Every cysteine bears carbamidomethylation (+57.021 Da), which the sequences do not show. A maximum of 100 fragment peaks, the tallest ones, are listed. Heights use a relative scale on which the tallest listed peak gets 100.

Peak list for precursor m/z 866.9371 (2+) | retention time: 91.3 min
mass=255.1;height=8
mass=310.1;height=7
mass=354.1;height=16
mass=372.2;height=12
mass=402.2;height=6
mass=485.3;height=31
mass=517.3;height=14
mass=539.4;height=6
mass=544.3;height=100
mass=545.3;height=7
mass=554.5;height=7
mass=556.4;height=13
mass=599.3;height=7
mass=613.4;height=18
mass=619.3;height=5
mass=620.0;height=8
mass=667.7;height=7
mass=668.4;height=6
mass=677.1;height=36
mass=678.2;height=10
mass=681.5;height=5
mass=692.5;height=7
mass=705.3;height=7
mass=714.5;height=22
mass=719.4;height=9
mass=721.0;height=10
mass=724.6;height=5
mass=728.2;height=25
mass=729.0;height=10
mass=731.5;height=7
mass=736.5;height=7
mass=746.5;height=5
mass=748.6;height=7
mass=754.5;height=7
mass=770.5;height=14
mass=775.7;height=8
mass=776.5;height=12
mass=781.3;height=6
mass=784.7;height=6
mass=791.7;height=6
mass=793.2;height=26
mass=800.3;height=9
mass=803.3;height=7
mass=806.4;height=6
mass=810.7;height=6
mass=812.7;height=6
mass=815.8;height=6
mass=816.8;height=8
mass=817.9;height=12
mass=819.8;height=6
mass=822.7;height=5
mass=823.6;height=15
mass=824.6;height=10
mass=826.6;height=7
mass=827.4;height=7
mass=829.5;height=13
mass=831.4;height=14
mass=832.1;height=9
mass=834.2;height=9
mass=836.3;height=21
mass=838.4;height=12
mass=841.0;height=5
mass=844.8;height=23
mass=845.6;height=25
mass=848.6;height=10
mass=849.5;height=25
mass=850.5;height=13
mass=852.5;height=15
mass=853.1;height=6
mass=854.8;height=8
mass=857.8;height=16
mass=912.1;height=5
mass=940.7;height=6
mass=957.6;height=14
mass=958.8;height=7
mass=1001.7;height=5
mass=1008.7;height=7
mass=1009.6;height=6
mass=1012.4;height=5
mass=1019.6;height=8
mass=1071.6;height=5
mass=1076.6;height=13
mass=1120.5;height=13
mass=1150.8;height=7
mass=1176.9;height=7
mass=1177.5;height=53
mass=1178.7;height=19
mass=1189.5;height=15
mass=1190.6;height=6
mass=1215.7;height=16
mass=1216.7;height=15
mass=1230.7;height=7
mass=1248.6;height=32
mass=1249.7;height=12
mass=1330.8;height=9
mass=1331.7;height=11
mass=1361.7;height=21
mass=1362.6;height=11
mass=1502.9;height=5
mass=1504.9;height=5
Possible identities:
1) [+43.0058]-GATVLAGYQDGIPHYK	very likely
Modified residues: carbamylation on the N-terminus
Formula: C78H117N21O24
Monoisotopic mass: 1731.8580 Da
Explained intensity: 39%
Bond coverage: 10 of 15
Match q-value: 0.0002
Protein: Penicillin-binding protein H (pbpH, Q796K8)
Residues: 419-434
Measured neutral mass: 1731.860 Da
Peak identities: b3-18 = 255.1; y2 = 310.1; b4 = 372.2; b5 = 485.3; y4 = 544.3; y4 13C = 545.3; b6 = 556.4; b7 = 613.4; y12^2 = 681.5; y6 = 714.5; b8 = 776.5; y7 = 829.5; y8 = 957.6; y8 13C = 958.8; b10 = 1019.6; b11 = 1076.6; y9 = 1120.5; y10 = 1177.5; y10 13C = 1178.7; b12 = 1189.5; b12 13C = 1190.6; y11-18 = 1230.7; y11 = 1248.6; y11 13C = 1249.7; y12 = 1361.7; y12 13C = 1362.6

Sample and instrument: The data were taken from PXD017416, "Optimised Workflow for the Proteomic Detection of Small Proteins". The material is from Bacillus subtilis subsp. subtilis str. 168. Recorded for this sample: strain: 168 trp+; material: cells; extract: Lys-C digest; method: LTQ Orbitrap Elite, CID. Precursors were fragmented using CID. Fragment masses are of low resolution, good to about 0.5 m/z.